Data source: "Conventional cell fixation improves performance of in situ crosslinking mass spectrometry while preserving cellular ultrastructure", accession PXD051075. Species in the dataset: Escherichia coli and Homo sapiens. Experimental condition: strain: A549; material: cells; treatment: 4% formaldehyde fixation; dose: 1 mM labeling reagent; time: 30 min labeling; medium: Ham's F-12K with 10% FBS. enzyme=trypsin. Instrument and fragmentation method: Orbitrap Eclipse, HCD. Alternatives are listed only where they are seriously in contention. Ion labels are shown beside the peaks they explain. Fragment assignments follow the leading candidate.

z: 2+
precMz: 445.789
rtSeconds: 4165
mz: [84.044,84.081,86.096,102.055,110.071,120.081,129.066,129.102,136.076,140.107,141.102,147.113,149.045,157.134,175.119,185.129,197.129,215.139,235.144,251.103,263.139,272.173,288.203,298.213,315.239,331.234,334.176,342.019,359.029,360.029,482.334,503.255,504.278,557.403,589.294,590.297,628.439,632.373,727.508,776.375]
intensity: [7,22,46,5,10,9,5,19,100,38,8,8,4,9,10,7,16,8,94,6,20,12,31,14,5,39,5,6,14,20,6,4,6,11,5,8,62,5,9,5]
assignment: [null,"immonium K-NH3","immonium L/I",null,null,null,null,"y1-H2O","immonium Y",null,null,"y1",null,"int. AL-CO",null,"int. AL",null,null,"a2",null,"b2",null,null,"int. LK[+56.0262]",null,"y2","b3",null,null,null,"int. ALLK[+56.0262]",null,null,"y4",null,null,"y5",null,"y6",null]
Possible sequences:
- YVALLK[+56.0262]K (high)
Mods: propionylation on K6; Molecular formula: C44H75N9O10; Monoisotopic mass: 889.5637 Da; Explained intensity: 66%; Backbone bonds with an ion: 5 of 6; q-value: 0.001; Source protein: Bifunctional glutamate/proline--tRNA ligase (EPRS1, P07814); Neutral mass: 889.563 Da